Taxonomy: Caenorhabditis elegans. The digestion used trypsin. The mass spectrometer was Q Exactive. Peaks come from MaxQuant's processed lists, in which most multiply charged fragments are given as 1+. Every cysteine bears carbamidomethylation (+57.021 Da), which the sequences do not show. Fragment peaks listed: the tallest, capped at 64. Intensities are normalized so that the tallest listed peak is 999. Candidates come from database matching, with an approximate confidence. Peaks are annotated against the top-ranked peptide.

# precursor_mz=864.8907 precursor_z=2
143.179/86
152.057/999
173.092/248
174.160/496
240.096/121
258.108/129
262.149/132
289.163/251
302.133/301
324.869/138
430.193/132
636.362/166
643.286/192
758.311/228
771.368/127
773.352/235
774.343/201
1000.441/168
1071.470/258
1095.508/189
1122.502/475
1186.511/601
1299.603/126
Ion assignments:
262.15 → y(2)
643.29 → y(5)
758.31 → y(6)
1000.44 → y(8)
1071.47 → y(9)
1186.51 → y(10)
1299.60 → y(11)
173.09 → b(2)
302.13 → b(3)
430.19 → b(4)
1122.50 → y(10)-CH4SO
Interpretation: TAEQLDAELDAYM(+15.99)SR [99%]
Chemical formula: C71H113N19O29S; Cleavages seen: 9 of 14; Organism: Caenorhabditis elegans